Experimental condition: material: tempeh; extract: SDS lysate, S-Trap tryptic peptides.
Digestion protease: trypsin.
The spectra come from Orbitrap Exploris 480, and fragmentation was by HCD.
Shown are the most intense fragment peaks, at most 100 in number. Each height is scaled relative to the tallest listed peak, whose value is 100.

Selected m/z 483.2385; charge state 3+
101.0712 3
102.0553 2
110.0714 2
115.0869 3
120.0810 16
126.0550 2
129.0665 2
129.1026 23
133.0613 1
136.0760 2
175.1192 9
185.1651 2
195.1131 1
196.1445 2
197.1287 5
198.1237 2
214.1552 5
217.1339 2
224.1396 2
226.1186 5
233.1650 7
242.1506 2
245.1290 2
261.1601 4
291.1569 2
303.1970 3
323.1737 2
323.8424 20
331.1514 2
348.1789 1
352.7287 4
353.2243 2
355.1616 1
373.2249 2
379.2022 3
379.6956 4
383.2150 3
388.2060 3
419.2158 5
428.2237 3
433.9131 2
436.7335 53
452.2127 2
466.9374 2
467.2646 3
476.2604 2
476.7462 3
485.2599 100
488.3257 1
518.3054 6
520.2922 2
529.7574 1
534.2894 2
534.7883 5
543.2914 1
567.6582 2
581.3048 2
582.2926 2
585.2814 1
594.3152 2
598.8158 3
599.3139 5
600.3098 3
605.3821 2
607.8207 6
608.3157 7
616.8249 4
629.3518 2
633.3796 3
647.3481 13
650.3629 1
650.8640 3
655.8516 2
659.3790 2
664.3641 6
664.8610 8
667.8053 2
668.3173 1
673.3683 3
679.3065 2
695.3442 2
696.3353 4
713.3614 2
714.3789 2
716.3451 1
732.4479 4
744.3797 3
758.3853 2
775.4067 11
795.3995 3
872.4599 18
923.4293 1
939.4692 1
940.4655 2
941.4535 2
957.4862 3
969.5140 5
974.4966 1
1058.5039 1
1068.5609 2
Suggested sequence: IFENAEDFVAHR (prob. 0.90)
Chemical formula: C65H94N18O20 | Explained intensity: 10% | Bonds covered: 7 of 11 | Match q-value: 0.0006 | Precursor neutral mass: 1446.694 Da | Order taken from the database: N4-E6, F8-V9, A10-H11
Ion assignments: 102.0553 is imm(E); 110.0714 is imm(H); 120.0810 is imm(F); 175.1192 is y1; 233.1650 is a2; 261.1601 is b2; 383.2150 is y3; 529.7574 is y9++; 629.3518 is y5; 667.8053 is y11++; 744.3797 is y6; 1058.5039 is y9